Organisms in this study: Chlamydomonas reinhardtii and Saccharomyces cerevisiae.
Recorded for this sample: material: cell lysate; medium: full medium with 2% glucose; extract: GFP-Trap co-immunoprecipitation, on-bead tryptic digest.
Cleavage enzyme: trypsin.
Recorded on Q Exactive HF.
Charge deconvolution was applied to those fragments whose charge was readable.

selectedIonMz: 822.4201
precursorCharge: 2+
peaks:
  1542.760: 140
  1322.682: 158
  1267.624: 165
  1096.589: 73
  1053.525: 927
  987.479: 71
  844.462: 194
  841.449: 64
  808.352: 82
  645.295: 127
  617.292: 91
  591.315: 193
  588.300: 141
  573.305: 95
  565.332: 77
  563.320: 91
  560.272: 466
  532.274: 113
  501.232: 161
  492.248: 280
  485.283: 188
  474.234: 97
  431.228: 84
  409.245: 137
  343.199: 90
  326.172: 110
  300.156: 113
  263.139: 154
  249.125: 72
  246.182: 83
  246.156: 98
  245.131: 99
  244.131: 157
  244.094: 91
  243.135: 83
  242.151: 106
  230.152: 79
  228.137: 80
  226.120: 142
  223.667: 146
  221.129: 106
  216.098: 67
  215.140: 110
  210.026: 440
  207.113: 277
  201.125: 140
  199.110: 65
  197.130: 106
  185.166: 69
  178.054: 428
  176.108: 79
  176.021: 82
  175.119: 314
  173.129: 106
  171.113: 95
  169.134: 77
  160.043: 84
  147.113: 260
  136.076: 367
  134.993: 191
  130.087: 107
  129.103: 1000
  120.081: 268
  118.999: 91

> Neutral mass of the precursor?
With 1.00728 as the proton mass, (m/z − 1.00728) × 2 = 1642.826 Da.

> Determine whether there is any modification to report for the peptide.
Nope.

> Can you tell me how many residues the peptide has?
Peptide length = 14 residues.

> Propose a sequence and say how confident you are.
{"FTKDVPDFEGVYVK": "very high, 99%"}

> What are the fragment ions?
y1-H2O (129.103), y9 (1053.525), Y immonium (136.076), b4 (492.248), F immonium (120.081), y1 (147.113), b5 (591.315), y11 (1267.624), y3 (409.245), y1-NH3 (130.087), a2 (221.129), b4-H2O (474.234), b5-H2O (573.305), a5 (563.320), int(KDV) (343.199), y2 (246.182), y5 (565.332), b2 (249.125), y7 (841.449)